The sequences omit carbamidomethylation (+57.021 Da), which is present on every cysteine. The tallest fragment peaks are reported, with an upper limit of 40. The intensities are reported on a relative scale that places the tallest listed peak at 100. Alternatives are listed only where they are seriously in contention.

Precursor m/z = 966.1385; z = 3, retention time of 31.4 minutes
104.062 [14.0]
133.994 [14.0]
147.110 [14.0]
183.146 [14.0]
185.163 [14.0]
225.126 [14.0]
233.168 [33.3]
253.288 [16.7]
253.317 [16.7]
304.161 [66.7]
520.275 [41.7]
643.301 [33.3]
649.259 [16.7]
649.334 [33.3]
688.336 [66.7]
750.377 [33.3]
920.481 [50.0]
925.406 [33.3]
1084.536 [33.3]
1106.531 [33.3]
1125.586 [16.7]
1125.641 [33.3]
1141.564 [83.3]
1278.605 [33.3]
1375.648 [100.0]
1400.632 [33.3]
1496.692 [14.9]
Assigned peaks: 147.11 y1, 649.33 y6, 750.38 y7, 920.48 y9, 1106.53 y11, 1278.61 y13, 1375.65 y14, 688.34 y14(2+), 1125.59 b12-NH3
Candidates, best first:
  FAQDAGAVGVLLYTDPGDDAGITPANGYK - high, 90%
Mods: none
Monoisotopic mass: 2895.3927 Da
Precursor mass error: +0.3 ppm

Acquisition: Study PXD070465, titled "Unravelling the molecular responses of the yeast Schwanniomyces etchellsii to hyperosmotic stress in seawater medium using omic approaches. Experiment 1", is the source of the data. Sample conditions: organism: Schwanniomyces etchellsii; strain: CECT 11406; material: yeast cells. Proteins were proteolysed with trypsin. Acquisition instrument: TripleTOF 6600+.